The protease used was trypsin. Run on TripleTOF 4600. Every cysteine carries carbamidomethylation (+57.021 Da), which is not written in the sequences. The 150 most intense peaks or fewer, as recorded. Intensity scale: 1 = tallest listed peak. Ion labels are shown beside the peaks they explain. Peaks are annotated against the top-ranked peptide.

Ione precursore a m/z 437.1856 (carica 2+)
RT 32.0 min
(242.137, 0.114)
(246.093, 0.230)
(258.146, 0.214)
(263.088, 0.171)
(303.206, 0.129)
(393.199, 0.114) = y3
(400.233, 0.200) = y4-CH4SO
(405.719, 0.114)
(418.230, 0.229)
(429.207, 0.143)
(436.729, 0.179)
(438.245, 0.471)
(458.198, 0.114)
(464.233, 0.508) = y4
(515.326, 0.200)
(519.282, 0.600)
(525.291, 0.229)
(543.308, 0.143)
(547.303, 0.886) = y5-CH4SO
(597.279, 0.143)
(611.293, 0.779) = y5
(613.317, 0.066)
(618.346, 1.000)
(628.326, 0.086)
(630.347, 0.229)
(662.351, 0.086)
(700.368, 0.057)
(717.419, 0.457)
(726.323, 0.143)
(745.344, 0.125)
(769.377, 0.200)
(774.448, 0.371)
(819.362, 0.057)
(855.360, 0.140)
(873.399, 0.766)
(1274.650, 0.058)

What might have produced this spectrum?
{"DM(ox)FAM(ox)AR": 0.95}

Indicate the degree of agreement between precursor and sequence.
Expected m/z 437.1833; deviation +5.2 ppm.